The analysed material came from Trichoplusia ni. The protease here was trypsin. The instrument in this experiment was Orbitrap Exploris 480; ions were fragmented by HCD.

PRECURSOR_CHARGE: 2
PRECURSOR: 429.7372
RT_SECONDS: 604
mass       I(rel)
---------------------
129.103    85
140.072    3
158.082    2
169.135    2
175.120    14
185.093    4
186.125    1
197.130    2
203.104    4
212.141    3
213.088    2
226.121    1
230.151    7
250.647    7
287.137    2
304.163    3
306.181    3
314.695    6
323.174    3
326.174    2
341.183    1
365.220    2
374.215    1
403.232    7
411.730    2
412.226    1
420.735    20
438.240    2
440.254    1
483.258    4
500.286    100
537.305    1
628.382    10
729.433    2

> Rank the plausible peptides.
ETKPVER (prob. 99%)

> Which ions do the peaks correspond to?
500.286 -> y_4, 420.735 -> precursor-H2O++, 175.120 -> y_1, 628.382 -> y_5, 250.647 -> y_4++, 230.151 -> int TK, 403.232 -> y_3, 314.695 -> y_5++, 203.104 -> a_2, 483.258 -> y_4-NH3, 304.163 -> y_2, 212.141 -> int TK-H2O, 306.181 -> y_5-NH3++, 287.137 -> y_2-NH3, 169.135 -> int PV-CO, 197.130 -> int PV, 365.220 -> y_6++, 729.433 -> y_6, 213.088 -> b_2-H2O, 438.240 -> b_4-H2O, 326.174 -> int PVE, 537.305 -> b_5-H2O, 341.183 -> b_3-H2O

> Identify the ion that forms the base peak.
m/z 500.286 is identified as y_4, representing the last 4 residues (PVER), charge 1+.

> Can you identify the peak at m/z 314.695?
m/z 314.695 is due to y_5++, that is, the last 5 residues (KPVER), charge 2+.

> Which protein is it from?
Protein 4.1 homolog isoform X1 (LOC113494423, A0A7E5VJS5), residues 1776 to 1782.

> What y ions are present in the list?
y1, y2, y3, y4, y5 and y6.